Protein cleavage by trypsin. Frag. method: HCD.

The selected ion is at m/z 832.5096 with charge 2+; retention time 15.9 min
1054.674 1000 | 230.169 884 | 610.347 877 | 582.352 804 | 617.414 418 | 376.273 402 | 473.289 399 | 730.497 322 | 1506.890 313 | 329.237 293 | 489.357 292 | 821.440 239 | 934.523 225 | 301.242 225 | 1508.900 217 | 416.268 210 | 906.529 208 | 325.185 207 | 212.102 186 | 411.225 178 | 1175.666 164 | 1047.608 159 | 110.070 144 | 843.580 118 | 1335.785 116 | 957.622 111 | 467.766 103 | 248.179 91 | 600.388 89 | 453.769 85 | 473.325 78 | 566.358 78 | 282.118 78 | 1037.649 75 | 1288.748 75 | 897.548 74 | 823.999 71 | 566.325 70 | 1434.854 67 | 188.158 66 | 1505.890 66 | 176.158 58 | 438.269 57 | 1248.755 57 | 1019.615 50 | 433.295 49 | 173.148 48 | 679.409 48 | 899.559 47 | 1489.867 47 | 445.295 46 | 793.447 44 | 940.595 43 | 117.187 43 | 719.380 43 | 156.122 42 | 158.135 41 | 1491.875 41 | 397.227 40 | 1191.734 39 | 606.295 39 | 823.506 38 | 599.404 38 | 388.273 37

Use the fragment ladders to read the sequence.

The precursor sits at m/z 832.5096 with charge 2+, so the neutral mass is 1663.005 Da.

Take water plus a proton (19.018) as the start and read the y series from the C-terminus:
y1 376.273: +357.255 = K(+229.16)
y2 489.357: +113.084 = L/I
y3 617.414: +128.057 = Q
y4 730.497: +113.083 = L/I
y5 843.580: +113.083 = L/I
y6 957.622: +114.042 = N
y7 1054.674: +97.052 = P
y8 1191.734: +137.060 = H
y9 1248.755: +57.021 = G
y10 1335.785: +87.030 = S
From the last y ion to the whole peptide (MH+): 328.23 = V with the terminal +229.16

b ions in order from the N-terminus, measured from a proton (1.007):
b1 329.237: +328.230 = V with the terminal +229.16
b2 416.268: +87.031 = S
b3 473.289: +57.021 = G
b4 610.347: +137.058 = H
b6 821.440: +211.093 = tentatively N + P, order unknown
b7 934.523: +113.083 = L/I
b8 1047.608: +113.085 = L/I
b9 1175.666: +128.058 = Q
b10 1288.748: +113.082 = L/I
How far from the last b ion to MH+ minus water? 357.25 = K(+229.16)

Peptide match [TMT6plex]-VSGHPNIIQLK[TMT6plex]; calc. mass 1663.019 Da. Note that the steps do not separate L from I.

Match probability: 0.99
Assigned peaks: {"376.273": "y1", "489.357": "y2", "617.414": "y3", "730.497": "y4", "843.580": "y5", "957.622": "y6", "1054.674": "y7", "1191.734": "y8", "1248.755": "y9", "1335.785": "y10", "329.237": "b1", "416.268": "b2", "473.289": "b3", "610.347": "b4", "821.440": "b6", "411.225": "b6²⁺", "934.523": "b7", "467.766": "b7²⁺", "1047.608": "b8", "1175.666": "b9", "1288.748": "b10", "599.404": "y3-H2O", "600.388": "y3-NH3", "940.595": "y6-NH3", "1037.649": "y7-NH3", "301.242": "a1", "388.273": "a2", "445.295": "a3", "582.352": "a4", "793.447": "a6", "906.529": "a7", "1019.615": "a8", "823.506": "p-H2O²⁺", "823.999": "p-NH3²⁺", "212.102": "int(PN)", "282.118": "int(SGH)", "325.185": "int(PNI)", "438.269": "int(PNII)", "566.325": "int(PNIIQ)", "679.409": "int(PNIIQL)", "110.070": "imm. H", "230.169": "whole tag"}